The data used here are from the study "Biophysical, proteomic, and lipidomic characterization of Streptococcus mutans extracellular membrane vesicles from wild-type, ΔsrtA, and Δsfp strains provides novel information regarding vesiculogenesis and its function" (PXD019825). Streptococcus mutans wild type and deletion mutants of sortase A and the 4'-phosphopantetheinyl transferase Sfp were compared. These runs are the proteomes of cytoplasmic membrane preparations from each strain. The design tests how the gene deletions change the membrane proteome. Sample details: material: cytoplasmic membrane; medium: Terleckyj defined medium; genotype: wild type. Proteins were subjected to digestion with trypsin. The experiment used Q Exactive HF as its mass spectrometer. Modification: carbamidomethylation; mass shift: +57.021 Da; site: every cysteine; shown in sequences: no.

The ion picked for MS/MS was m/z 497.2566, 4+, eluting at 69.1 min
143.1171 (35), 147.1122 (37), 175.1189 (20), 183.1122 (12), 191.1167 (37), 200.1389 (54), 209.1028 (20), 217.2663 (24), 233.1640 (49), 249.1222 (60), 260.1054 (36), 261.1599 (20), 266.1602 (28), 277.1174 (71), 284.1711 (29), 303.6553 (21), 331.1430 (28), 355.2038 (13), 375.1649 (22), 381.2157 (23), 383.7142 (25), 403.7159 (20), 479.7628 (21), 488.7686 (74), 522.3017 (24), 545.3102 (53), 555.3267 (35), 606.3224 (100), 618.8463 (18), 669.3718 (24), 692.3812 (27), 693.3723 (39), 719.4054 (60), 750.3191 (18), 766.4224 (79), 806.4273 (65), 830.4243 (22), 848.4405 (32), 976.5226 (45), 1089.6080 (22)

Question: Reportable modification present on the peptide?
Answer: None.

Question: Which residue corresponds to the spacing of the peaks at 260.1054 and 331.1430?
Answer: A residue mass of 71.0371, that of alanine (A), matches the observed gap of 71.0376.

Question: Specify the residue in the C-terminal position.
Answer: Lysine (K)

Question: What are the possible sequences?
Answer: AGMAFSNAFLGINHSLAHK
Reliability: secure

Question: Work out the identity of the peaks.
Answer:
y(1) 147.1122
y(2) 284.1711
y(3) 355.2038
y(5) 555.3267
y(6) 692.3812
y(7) 806.4273
y(7)++ 403.7159
y(9) 976.5226
y(9)++ 488.7686
y(10) 1089.6080
y(10)++ 545.3102
y(11)++ 618.8463
b(3) 260.1054
b(4) 331.1430
b(8) 750.3191
y(2)-H2O 266.1602
y(9)-H2O++ 479.7628